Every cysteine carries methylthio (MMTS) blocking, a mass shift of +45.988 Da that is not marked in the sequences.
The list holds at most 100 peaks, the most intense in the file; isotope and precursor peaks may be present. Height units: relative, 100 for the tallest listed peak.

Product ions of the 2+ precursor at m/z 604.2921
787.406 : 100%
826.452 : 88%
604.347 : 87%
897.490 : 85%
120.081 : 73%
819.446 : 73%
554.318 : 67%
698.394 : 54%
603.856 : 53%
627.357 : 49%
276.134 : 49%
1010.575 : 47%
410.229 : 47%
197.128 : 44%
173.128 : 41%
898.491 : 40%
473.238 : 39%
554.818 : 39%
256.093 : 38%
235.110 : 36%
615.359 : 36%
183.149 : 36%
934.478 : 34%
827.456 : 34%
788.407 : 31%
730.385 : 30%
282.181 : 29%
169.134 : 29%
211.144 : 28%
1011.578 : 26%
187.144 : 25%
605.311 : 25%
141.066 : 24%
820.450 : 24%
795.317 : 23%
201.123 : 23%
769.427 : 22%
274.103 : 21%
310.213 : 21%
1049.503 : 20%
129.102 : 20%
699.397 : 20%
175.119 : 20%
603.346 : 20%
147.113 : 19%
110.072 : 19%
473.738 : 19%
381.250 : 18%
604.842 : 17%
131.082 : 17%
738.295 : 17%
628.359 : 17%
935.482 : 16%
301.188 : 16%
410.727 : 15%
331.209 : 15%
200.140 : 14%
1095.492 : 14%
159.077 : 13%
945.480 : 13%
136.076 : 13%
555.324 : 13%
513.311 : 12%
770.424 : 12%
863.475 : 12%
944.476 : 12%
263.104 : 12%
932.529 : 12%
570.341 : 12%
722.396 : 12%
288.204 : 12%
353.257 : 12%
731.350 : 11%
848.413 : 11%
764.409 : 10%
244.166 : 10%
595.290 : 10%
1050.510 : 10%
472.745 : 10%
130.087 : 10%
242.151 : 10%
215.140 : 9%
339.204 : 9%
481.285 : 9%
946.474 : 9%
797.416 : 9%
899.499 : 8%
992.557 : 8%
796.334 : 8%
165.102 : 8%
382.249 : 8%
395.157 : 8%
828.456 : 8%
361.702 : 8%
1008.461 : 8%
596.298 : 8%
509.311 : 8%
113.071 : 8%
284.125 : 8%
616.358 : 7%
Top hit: GTDFGDGNLGVR
Assignment confidence: high
Molecular formula: C50H78N16O19 | Theoretical neutral mass: 1206.5629 Da | Cleavages seen: 7 of 11 | Protein: Eukaryotic elongation factor 2 kinase (Eef2k, P70531) | Position in protein: 291-302 | Observed mass: 1206.570 Da
Ion assignments: 175.119: y1, 331.209: y3, 615.359: y6, 730.385: y7, 787.406: y8, 934.478: y9, 1049.503: y10, 159.077: b2, 274.103: b3, 141.066: b2-H2O, 256.093: b3-H2O, 131.082: a2, 595.290: p-H2O²⁺, 120.081: imm. F, 616.358: y6+i, 788.407: y8+i, 935.482: y9+i, 1050.510: y10+i

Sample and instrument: This one is from Rattus norvegicus. Conditions of this sample: strain: BXH6 recombinant inbred; material: liver; genotype: wild type. For digestion, trypsin was used. Spectra were acquired by HCD fragmentation; the instrument was Orbitrap Exploris 480.